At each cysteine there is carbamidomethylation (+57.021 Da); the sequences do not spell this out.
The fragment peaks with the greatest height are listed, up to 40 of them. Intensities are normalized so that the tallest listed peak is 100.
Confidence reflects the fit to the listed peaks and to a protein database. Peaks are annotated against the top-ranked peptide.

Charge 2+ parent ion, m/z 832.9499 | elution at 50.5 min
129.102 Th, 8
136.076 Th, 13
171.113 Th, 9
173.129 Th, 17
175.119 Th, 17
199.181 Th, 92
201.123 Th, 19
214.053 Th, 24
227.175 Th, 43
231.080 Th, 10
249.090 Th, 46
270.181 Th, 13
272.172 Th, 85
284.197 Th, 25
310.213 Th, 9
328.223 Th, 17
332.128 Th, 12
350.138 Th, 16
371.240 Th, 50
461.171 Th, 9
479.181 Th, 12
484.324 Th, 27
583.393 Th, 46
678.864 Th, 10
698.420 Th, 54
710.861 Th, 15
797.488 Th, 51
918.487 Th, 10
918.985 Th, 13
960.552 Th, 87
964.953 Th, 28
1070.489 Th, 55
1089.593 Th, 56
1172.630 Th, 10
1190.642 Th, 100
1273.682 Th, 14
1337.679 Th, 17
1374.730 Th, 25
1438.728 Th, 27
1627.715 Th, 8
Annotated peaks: 1190.642 [y10]; 199.181 [a2]; 960.552 [y8]; 272.172 [y2]; 1089.593 [y9]; 698.420 [y6]; 797.488 [y7]; 371.240 [y3]; 583.393 [y5]; 249.090 [int. TM(ox)]; 227.175 [b2]; 1438.728 [y12]; 484.324 [y4]; 1374.730 [y12-CH4SO]; 328.223 [b3]; 175.119 [y1]; 1337.679 [y11]; 350.138 [int. TM(ox)T]; 710.861 [y12-H2O(2+)]; 1273.682 [y11-CH4SO]; 136.076 [imm. Y]; 332.128 [int. TM(ox)T-H2O]; 479.181 [int. TM(ox)TE]; 231.080 [int. TM(ox)-H2O]; 1172.630 [y10-H2O]; 310.213 [b3-H2O]
Rank 1: LITM(ox)TEYVDVIVPR
Probability: 0.99
Other contenders: none close
Elemental formula: C75H125N17O23S | Calculated monoisotopic mass: 1663.8855 Da | Explained intensity: 79% | Protein's organism: Cupriavidus necator | Stretches of unproven order: none

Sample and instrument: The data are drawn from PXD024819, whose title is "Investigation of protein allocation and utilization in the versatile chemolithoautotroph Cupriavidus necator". Taxonomy: Cupriavidus necator H16. The sample: strain: H16 (DSM 428); genome: GCA_000009285.2; material: whole cells; setting: chemostat steady state; medium: minimal medium, ammonium limitation (fructose carbon source); dilution rate: 0.25 per hour. Proteins were proteolysed with trypsin. The peptide ions were fragmented by HCD; the mass spectrometer was Q Exactive HF.